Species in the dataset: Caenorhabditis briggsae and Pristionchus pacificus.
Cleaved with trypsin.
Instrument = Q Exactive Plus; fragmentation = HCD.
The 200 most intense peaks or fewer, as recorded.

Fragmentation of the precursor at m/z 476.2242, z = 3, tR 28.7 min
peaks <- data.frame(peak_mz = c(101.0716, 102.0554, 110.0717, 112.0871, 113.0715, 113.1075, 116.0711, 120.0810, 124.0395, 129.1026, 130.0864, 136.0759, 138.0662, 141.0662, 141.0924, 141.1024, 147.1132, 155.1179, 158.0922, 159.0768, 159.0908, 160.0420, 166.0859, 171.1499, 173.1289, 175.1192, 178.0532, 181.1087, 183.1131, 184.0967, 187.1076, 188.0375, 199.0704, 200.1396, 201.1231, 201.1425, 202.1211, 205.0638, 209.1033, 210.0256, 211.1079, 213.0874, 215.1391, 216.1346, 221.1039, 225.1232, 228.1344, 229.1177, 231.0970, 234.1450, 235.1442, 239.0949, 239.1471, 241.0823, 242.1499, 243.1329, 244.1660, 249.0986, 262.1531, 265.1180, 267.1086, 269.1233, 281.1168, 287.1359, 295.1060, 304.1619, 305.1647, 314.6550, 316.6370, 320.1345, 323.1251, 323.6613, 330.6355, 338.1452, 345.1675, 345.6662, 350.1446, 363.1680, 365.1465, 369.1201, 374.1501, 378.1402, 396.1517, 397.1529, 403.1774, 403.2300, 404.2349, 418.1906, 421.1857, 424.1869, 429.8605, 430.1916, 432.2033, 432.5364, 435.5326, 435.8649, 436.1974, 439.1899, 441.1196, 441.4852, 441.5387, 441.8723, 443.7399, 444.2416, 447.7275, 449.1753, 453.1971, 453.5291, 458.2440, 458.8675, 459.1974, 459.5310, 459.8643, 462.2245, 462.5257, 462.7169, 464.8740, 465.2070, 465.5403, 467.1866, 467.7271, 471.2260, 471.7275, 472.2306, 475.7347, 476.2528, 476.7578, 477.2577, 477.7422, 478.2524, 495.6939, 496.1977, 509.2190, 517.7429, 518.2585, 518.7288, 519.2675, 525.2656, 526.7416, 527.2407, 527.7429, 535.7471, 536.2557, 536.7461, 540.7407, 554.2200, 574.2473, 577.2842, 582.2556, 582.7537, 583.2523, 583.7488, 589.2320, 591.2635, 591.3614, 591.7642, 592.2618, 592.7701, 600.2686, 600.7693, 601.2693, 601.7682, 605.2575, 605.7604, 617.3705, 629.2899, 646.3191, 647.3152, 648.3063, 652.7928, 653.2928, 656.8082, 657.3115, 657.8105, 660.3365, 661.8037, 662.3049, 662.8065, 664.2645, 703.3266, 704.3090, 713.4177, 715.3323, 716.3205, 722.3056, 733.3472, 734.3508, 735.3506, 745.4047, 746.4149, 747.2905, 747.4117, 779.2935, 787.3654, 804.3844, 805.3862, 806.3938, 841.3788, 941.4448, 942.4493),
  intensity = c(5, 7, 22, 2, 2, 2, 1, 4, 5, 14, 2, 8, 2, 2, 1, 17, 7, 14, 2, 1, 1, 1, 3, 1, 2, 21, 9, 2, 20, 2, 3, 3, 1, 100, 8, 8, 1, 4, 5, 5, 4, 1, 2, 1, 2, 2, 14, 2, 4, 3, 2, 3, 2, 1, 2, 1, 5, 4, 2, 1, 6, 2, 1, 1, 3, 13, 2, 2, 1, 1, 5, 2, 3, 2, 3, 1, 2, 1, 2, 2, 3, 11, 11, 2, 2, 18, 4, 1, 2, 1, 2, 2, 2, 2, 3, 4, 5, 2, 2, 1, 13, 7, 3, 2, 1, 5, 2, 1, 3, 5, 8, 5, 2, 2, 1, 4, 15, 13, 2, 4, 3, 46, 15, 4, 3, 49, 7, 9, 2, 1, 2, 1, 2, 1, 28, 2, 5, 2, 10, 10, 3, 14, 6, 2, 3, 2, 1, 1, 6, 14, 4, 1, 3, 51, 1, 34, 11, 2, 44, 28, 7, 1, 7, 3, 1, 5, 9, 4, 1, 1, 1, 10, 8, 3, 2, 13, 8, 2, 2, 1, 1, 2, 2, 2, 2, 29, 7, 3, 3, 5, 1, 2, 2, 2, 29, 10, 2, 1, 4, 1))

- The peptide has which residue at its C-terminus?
  Arginine [R].

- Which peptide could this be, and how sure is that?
  NIEEHASQDVER (0.99)

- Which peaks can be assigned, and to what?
  imm. Q (101.0716), imm. E (102.0554), imm. H (110.0717), imm. R-17 (112.0871), internal-AS-18 (141.0662), y1-17 (158.0922), internal-AS (159.0768), y1 (175.1192), internal-HA-28 (181.1087), a2 (200.1396), internal-VE-28 (201.1231), a2 isotope (201.1425), y3^2+ (202.1211), internal-HA (209.1033), b2-17 (211.1079), internal-IE-28 (215.1391), internal-IE-18 (225.1232), b2 (228.1344), internal-VE (229.1177), internal-IE (243.1329), internal-EH-18 (249.0986), internal-EH (267.1086), y2-17 (287.1359), y2 (304.1619), y2 isotope (305.1647), y5-18^2+ (314.6550), internal-EHA-18 (320.1345), y5^2+ (323.6613), internal-EHA (338.1452), internal-EEH-18 (378.1402), internal-EEH (396.1517), internal-EEH isotope (397.1529), y3 (403.2300), y3 isotope (404.2349), internal-SQDV (430.1916), y8-18^2+ (462.2245), y8-17^2+ (462.7169), internal-EEHA (467.1866), y8^2+ (471.2260), y8^2+ isotope (471.7275), y8^2+ 2nd isotope (472.2306), y4 (518.2585), y9-18^2+ (526.7416), y9-18^2+ isotope (527.2407), y9-18^2+ 2nd isotope (527.7429), y9^2+ (535.7471), y10-18^2+ (591.2635), y10-18^2+ isotope (591.7642), y10-18^2+ 2nd isotope (592.2618), y10^2+ (600.2686), y10^2+ isotope (600.7693), y10^2+ 2nd isotope (601.2693), y10^2+ 3rd isotope (601.7682), y5-17 (629.2899), y5 (646.3191), y11^2+ (656.8082), y11^2+ isotope (657.3115), y11^2+ 2nd isotope (657.8105), y6-18 (715.3323), y6-17 (716.3205), y6 (733.3472), y6 isotope (734.3508), y6 2nd isotope (735.3506), y7-17 (787.3654), y7 (804.3844), y7 isotope (805.3862), y7 2nd isotope (806.3938), y8 (941.4448), y8 isotope (942.4493)